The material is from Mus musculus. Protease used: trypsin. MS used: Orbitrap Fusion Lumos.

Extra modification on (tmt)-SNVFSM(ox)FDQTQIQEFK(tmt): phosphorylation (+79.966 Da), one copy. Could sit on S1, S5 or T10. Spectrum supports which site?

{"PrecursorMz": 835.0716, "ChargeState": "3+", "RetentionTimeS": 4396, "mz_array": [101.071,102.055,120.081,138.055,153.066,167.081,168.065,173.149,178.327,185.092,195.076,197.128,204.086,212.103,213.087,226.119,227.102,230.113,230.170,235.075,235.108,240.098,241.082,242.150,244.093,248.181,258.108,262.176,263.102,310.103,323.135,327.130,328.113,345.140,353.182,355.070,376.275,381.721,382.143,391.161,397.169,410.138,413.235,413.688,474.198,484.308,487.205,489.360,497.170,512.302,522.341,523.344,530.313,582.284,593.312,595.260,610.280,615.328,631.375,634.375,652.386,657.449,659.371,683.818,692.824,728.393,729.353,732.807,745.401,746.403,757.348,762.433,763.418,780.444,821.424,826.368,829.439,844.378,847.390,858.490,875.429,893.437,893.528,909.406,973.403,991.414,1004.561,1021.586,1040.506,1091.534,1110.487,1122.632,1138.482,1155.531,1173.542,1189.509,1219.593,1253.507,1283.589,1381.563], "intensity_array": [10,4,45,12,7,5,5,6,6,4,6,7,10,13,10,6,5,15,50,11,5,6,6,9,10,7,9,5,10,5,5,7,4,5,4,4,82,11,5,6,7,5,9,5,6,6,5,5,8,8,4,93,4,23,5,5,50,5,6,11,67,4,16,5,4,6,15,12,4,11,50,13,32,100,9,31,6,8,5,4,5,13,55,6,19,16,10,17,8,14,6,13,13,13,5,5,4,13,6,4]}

S1 is the modified position, so the peptide reads (tmt)-S(ph)NVFSM(ox)FDQTQIQEFK(tmt). The observation of b1 at 397.169, b3 at 610.280 and b4 at 757.348 is consistent with S1 and inconsistent with S5. Agreement with b3 at 610.280, b4 at 757.348 and b6 at 991.414 is found for S1 but not for T10.

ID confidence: confident, 99%
Ion assignments: 780.44: y4, 523.34: y2, 376.28: y1, 652.39: y3, 893.53: y5, 230.17: intact tag, 757.35: b4, 610.28: b3, 120.08: immonium F, 763.42: y4-NH3, 826.37: b5-H2O, 582.28: a3, 973.40: b6-H2O, 1021.59: y6, 659.37: b4-H3PO4, 991.41: b6, 729.35: a4, 230.11: internal QT, 893.44: b6-H3PO4, 1253.51: b8, 1138.48: b7, 762.43: y4-H2O, 1155.53: b8-H3PO4, 1122.63: y7, 212.10: internal QT-H2O, 235.08: internal SM(ox), 381.72: y4-H2O^2, 746.40: b5-H3PO4, 634.38: y3-H2O, 244.09: internal DQ, 263.10: internal FD, 1004.56: y6-NH3, 101.07: immonium Q, 242.15: internal QI, 258.11: internal QE, 413.24: b2-H3PO4, 844.38: b5, 497.17: internal SM(ox)FD, 512.30: b3-H3PO4, 1040.51: b7-H3PO4, 397.17: b1, 327.13: internal DQT-H2O, 391.16: internal FDQ, 1283.59: b9-H3PO4, 1110.49: a7, 240.10: internal QE-H2O, 410.14: internal M(ox)FD, 1189.51: b8-CH4SO, 382.14: internal FSM(ox), 262.18: y2^2, 345.14: internal DQT, 235.11: internal FS, 102.06: immonium E, 1381.56: b9